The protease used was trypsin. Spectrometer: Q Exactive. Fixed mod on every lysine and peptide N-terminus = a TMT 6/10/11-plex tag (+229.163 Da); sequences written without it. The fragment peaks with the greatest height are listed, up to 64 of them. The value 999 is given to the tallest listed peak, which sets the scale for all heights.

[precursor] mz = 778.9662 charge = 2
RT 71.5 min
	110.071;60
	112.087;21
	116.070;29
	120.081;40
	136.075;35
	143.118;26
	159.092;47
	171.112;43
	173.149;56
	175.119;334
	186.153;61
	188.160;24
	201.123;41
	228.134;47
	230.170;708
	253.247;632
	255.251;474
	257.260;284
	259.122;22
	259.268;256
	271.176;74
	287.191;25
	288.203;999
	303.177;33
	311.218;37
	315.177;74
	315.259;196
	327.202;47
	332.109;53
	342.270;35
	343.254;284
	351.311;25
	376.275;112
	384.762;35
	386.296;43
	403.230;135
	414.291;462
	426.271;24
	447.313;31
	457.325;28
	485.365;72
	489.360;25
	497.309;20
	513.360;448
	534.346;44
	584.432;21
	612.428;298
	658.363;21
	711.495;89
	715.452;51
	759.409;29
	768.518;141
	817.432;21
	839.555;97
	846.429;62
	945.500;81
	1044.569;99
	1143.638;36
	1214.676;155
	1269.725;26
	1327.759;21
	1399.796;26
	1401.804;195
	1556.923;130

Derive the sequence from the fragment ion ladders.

A precursor at m/z 778.9662 with charge 2+ means a neutral mass of 1555.918 Da.

y ladder, read from the C-terminal end, beginning with water plus a proton (19.018):
y1 175.119: +156.101 = R
y2 288.203: +113.084 = L/I
y3 403.230: +115.027 = D
y(n) 846.429: +443.199 = a gap that this step does not resolve
y(n) 945.500: +99.071 = V
y(n) 1044.569: +99.069 = V
y(n) 1143.638: +99.069 = V
y(n) 1214.676: +71.038 = A
What is left from the last y ion to MH+: 342.25 = L/I with the terminal +229.16

Series: b; read from: N-terminus; start: a proton (1.007):
b1 343.254: +342.247 = L/I with the terminal +229.16
b2 414.291: +71.037 = A
b3 513.360: +99.069 = V
b4 612.428: +99.068 = V
b5 711.495: +99.067 = V
b6 768.518: +57.023 = G
b7 839.555: +71.037 = A
b(n) 1269.725: +430.170 = a gap that this step does not resolve
From the last b ion to the whole peptide (MH+, less water): 269.19 = a gap consistent with L/I + R

Across the two ladders, b 839.555 to the complement of y 403.230: 315.15 = a gap that this step does not resolve

Partial sequence: LAVVVGA[315.15 Da]DLR. Mass does not tell L from I, so L stands for either.

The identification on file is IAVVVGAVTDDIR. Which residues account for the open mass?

VTD weighs 315.143, for the gap of 315.15.
Its calculated mass is 1555.914 Da, and the precursor gives 1555.918.

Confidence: 99%
Peaks accounted for: Imm-R-NH3 = 112.09 | internal AV-CO = 143.12 | internal AV = 171.11 | y1 = 175.12 | internal VT = 201.12 | internal VGA = 228.13 | cleaved tag = 230.17 | y2-NH3 = 271.18 | y2 = 288.20 | a1 = 315.26 | internal VVGA = 327.20 | internal TDD = 332.11 | b1 = 343.25 | a2 = 386.30 | y3 = 403.23 | b2 = 414.29 | a3 = 485.37 | b3 = 513.36 | a4 = 584.43 | b4 = 612.43 | b5 = 711.50 | b6 = 768.52 | b7 = 839.56 | y8 = 846.43 | y9 = 945.50 | y10 = 1044.57 | y11 = 1143.64 | y12 = 1214.68 | b11 = 1269.73 | p = 1556.92